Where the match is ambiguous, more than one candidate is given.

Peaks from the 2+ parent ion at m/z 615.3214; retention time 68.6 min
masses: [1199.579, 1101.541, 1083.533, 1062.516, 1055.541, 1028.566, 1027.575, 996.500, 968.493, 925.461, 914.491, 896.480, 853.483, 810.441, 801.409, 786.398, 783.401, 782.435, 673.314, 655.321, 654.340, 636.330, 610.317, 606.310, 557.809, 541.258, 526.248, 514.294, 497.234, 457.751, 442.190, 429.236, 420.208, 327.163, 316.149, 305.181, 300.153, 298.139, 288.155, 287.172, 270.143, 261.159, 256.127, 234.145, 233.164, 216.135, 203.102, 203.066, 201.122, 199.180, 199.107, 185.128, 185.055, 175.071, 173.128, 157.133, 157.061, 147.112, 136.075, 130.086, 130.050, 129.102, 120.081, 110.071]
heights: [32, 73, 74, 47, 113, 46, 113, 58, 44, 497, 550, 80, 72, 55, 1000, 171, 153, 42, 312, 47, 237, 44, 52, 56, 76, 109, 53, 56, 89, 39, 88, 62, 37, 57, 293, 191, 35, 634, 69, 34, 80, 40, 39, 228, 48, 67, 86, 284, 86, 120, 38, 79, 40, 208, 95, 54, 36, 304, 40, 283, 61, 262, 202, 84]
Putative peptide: DSLIFLVDASK plus a sodium ion in place of a proton (+21.982 Da), site not determined
Est. probability: 90%
Source protein: X-ray repair cross-complementing protein 6 (XRCC6, P12956)
Observed mass: 1228.628 Da
Fragment annotation: y_1 = 147.11 | y_2 = 234.15 | y_3 = 305.18 | y_4 = 442.19 | y_5 = 541.26 | y_6 = 654.34 | y_7 = 801.41 | y_8 = 914.49 | y_8^2+ = 457.75 | y_9 = 1027.58 | y_9^2+ = 514.29 | y_10^2+ = 557.81 | b_2 = 203.07 | b_3 = 316.15 | b_4 = 429.24 | b_8 = 925.46 | b_9 = 996.50 | b_10 = 1083.53 | y_1-H2O = 129.10 | y_1-NH3 = 130.09 | y_2-H2O = 216.14 | y_3-H2O = 287.17 | y_6-H2O = 636.33 | y_7-H2O = 783.40 | y_8-H2O = 896.48 | b_2-H2O = 185.06 | b_3-H2O = 298.14 | a_2 = 175.07 | a_3 = 288.16 | a_10 = 1055.54 | SL-CO internal = 173.13 | SL internal = 201.12 | IF-CO internal = 233.16 | IF internal = 261.16 | FLVD[Cation:Na] internal = 497.23 | immonium F = 120.08

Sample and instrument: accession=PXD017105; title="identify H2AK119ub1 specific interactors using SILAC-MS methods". The sample under study is from Homo sapiens. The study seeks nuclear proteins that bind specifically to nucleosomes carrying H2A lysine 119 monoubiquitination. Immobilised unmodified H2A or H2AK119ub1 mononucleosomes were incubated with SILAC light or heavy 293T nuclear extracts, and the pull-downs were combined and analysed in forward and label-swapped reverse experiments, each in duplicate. Proteolytic enzyme: trypsin. Spectra from Q Exactive, fragmentation method HCD.